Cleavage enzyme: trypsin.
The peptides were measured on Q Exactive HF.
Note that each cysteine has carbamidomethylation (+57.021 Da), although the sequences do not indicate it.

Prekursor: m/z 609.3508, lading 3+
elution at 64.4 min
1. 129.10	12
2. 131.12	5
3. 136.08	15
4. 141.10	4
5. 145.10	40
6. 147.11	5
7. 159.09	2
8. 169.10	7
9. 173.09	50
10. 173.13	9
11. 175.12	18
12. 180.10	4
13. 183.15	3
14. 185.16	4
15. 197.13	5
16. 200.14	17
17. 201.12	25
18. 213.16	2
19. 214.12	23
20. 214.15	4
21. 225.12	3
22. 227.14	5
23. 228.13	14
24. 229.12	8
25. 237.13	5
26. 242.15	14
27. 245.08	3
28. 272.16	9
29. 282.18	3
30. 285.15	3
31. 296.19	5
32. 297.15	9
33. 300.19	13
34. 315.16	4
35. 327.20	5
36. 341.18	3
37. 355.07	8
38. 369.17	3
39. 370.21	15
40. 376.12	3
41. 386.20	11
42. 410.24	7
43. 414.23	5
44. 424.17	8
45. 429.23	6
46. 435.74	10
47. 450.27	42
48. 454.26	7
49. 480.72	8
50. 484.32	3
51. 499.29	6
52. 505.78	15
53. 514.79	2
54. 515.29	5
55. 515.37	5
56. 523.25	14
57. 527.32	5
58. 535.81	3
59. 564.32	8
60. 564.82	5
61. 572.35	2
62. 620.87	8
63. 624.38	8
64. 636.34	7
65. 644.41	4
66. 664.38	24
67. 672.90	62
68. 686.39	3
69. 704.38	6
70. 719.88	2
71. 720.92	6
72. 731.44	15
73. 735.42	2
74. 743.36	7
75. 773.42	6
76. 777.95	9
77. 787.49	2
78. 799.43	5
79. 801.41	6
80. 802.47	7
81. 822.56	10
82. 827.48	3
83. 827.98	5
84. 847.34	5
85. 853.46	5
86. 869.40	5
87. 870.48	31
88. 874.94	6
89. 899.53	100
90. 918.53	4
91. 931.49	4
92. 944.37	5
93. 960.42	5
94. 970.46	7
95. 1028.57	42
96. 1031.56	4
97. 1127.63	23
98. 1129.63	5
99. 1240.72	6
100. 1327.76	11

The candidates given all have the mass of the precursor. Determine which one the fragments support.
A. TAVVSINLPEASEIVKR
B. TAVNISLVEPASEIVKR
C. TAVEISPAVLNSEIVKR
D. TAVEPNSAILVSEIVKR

Choose B, TAVNISLVEPASEIVKR.

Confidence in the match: 99%
Peak annotations: 141.10 int(PA-CO), 145.10 a2, 169.10 int(PA), 173.09 b2, 173.13 int(IS-CO), 175.12 y1, 185.16 int(LV-CO), 200.14 int(NI-CO), 201.12 int(IS), 213.16 int(LV), 214.12 int(VN), 228.13 int(NI), 229.12 int(VE), 272.16 b3, 282.18 int(SLV-H2O), 285.15 int(AVN), 297.15 int(NIS-H2O), 300.19 int(SLV), 315.16 int(NIS), 327.20 int(VNI), 369.17 b4-NH3, 386.20 b4, 429.23 int(SLVE), 450.27 y8++, 499.29 b5, 505.78 y9-H2O++, 514.79 y9++, 515.37 y4, 564.32 y10++, 620.87 y11++, 644.41 y5, 664.38 y12++, 720.92 y13++, 731.44 y6, 777.95 y14++, 802.47 y7, 827.48 y15++, 827.98 y15++ isotope, 899.53 y8, 1028.57 y9, 1127.63 y10, 1240.72 y11, 1327.76 y12